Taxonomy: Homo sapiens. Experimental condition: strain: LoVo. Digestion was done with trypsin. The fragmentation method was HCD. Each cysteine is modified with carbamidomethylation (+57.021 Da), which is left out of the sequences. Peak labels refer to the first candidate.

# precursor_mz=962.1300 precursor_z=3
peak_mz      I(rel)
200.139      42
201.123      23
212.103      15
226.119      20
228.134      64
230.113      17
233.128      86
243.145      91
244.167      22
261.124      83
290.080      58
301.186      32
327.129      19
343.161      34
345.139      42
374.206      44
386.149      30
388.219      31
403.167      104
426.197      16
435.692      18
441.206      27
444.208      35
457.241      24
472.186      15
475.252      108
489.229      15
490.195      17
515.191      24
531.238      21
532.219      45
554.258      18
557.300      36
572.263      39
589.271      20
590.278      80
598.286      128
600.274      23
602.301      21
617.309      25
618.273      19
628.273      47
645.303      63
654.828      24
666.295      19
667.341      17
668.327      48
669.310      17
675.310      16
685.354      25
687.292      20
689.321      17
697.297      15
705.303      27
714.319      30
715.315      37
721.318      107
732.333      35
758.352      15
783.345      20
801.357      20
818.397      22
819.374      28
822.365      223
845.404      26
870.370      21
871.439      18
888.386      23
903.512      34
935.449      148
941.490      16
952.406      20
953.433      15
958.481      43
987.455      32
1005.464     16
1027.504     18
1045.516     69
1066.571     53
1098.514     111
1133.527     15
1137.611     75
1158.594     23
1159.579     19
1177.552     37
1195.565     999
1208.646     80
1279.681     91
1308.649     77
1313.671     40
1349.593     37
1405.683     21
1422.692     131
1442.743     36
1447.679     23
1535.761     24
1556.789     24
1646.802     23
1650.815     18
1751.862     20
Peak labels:
y_2 +PK 244.167
y_3 +G 301.186
y_4 +S 388.219
y_5 +S 475.252
y_6 +D 590.278
y_7 +M 721.318
y_8 +T 822.365
y_9 +L 935.449
y_10 +Y 1098.514
y_11 +P 1195.565
y_11++ 598.286
y_12 +L 1308.649
y_12++ 654.828
y_13 +N 1422.692
y_14 +I 1535.761
y_15 +D 1650.815
y_16 +T 1751.862
b_2 +[Carbamyl]-AK 243.145
b_4 +CE 532.219
b_5 +L 645.303
b_6 +S 732.333
b_7 +S 819.374
b_9 +SV 1005.464
b_10 +Q 1133.527
b_12 +TD 1349.593
b_12++ 675.310
b_15++ +INL 845.404
y_5-H2O 457.241
y_6-H2O 572.263
y_11-H2O 1177.552
b_2-NH3 226.119
b_3-NH3 386.149
b_4-NH3 515.191
b_5-NH3 628.273
b_6-H2O 714.319
b_6-NH3 715.315
b_7-H2O 801.357
b_8-H2O 888.386
b_9-H2O 987.455
b_12-H2O++ 666.295
a_5 617.309
internal-VQ-CO 200.139
internal-LS 201.123
internal-QT-H2O 212.103
internal-VQ 228.134
internal-QT 230.113
internal-PY-CO 233.128
internal-PY 261.124
internal-CE 290.080
internal-QTD-H2O 327.129
internal-DIN 343.161
internal-QTD 345.139
internal-LPY 374.206
internal-CEL 403.167
internal-VQTD 444.208
internal-CELS 490.195
Proposed sequence: [Carbamyl]-AKCELSSSVQTDINLPYLTMDSSGPK (99%)
Calculated mass: 2883.3630 Da; Precursor mass error: +1.8 ppm; Intensity explained: 75%; Backbone bonds with an ion: 21 of 25; From protein: Stress-70 protein, mitochondrial (HSPA9, P38646); Location: 315-340; Neutral mass: 2883.368 Da; Order not shown by the fragments: A1-K2, C3-E4, S8-V9, P25-K26